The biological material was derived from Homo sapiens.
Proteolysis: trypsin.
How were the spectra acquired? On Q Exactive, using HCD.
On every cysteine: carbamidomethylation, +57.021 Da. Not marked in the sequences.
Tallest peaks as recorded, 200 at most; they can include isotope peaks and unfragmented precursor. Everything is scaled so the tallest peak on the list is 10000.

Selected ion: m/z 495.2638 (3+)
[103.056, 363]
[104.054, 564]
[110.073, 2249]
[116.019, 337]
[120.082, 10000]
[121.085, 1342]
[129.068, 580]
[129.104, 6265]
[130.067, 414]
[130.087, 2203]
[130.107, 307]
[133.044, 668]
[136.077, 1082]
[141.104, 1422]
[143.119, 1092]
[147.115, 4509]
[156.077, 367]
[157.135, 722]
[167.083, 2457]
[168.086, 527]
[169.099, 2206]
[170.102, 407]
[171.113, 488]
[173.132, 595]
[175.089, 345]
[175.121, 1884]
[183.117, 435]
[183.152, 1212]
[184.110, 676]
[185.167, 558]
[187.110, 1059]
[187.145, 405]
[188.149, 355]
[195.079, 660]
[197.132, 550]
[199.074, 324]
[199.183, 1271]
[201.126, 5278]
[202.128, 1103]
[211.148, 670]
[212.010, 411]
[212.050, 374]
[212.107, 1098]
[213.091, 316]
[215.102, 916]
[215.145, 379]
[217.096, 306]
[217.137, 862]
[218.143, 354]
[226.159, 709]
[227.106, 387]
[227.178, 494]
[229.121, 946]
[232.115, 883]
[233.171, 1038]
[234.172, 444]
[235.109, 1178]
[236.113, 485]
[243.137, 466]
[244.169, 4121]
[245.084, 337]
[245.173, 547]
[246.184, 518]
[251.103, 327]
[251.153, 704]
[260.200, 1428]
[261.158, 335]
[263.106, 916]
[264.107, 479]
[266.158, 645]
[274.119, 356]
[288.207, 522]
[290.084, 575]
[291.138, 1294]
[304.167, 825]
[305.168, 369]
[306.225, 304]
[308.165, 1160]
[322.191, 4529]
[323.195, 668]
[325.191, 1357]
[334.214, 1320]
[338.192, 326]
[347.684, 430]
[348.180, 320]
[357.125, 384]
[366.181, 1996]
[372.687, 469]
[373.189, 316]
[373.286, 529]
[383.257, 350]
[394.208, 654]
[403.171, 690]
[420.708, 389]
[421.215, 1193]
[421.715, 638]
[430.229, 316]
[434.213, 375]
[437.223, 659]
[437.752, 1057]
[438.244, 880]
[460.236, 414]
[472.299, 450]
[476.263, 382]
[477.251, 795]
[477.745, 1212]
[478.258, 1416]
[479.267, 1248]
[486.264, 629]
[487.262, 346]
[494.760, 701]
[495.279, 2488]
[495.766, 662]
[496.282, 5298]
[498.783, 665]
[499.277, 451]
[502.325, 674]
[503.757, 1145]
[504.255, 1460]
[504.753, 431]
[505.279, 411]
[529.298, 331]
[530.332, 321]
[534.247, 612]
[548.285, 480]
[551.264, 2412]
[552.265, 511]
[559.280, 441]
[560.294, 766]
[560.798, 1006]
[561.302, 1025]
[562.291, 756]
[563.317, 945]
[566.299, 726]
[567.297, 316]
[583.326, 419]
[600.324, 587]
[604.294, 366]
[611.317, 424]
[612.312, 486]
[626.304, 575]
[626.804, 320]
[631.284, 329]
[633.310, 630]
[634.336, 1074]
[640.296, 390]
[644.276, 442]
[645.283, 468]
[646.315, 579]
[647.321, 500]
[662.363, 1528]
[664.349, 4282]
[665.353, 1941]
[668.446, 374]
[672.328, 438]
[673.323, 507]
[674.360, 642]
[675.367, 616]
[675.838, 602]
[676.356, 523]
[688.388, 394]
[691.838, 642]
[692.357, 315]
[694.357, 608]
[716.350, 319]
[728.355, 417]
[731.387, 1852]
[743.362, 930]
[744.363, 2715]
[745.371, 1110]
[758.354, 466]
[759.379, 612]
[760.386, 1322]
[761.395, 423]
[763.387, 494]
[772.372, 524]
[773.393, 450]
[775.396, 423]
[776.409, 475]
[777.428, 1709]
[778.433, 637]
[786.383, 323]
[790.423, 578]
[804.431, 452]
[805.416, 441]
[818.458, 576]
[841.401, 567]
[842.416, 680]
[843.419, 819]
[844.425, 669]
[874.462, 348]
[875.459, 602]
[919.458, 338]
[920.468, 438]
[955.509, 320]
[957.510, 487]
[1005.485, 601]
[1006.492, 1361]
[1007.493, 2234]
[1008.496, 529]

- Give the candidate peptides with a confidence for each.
  DLHLSQQCELLK
Estimated probability: 0.99
Other candidates: none

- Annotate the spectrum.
  147.115 y1, 260.200 y2, 373.286 y3, 187.145 y3^2, 502.325 y4, 662.363 y5, 790.423 y6, 229.121 b2, 366.181 b3, 566.299 b5, 694.357 b6, 347.684 b6^2, 129.104 y1-H2O, 130.087 y1-NH3, 773.393 y6-NH3, 676.356 y11-NH3^2, 548.285 b5-H2O, 201.126 a2, 338.192 a3, 110.073 immonium H, 133.044 immonium C(cam), 130.107 y1-H2O M+1, 202.128 a2 M+1

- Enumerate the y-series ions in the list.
  y1, y2, y3, y4, y5 and y6.

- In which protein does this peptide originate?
  1-phosphatidylinositol 4,5-bisphosphate phosphodiesterase beta-4 (PLCB4, Q15147), residues 1040 to 1051.